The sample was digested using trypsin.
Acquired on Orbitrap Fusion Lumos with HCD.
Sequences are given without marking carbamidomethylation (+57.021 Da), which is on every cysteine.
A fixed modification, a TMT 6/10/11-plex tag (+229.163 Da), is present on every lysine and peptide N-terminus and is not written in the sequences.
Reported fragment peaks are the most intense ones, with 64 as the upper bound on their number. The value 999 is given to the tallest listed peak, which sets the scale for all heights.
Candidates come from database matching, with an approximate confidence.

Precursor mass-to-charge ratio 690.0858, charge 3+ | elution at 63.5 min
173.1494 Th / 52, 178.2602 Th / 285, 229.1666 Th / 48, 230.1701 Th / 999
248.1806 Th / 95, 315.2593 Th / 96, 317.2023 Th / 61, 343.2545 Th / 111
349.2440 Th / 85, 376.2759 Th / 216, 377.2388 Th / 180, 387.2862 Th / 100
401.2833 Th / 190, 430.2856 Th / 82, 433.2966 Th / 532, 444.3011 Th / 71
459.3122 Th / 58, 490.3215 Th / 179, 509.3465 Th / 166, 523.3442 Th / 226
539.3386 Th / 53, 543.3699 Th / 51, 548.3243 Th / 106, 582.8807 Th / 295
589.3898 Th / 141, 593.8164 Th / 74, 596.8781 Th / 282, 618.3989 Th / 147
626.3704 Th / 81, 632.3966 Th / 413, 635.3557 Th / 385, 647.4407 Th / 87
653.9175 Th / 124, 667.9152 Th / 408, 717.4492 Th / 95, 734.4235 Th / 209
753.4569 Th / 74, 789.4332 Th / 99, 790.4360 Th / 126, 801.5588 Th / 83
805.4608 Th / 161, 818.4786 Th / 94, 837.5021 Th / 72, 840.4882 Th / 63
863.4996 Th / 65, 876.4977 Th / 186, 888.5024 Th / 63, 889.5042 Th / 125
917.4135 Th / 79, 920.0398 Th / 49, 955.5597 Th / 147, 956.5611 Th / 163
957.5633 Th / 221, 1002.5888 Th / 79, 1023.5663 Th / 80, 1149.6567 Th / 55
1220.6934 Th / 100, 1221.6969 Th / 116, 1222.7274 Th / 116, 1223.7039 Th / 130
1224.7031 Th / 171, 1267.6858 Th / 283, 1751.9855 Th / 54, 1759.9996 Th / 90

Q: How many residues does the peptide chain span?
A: The peptide is 13 residues long.

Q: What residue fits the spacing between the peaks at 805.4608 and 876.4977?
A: Measured gap 71.0369 versus residue mass 71.0371: a match to alanine (A).

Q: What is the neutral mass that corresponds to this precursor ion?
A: In daltons, 2067.236, from (m/z − 1.00728) × 3.

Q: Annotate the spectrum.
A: 230.1701 is tag ion, 315.2593 is a1, 343.2545 is b1, 376.2759 is y1, 401.2833 is b3²⁺, 433.2966 is y2, 444.3011 is b2, 459.3122 is internal TK, 523.3442 is b5²⁺, 548.3243 is y3, 596.8781 is b6²⁺, 632.3966 is b7²⁺, 635.3557 is y4, 667.9152 is b8²⁺, 717.4492 is b9²⁺, 734.4235 is y5, 801.5588 is b3, 805.4608 is y6, 818.4786 is b11²⁺, 863.4996 is y12²⁺, 876.4977 is y7, 1023.5663 is y8, 1267.6858 is y10

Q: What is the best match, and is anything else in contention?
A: ITKPFFAAVSDGK
Probability correct: 0.99
Could also be: n/a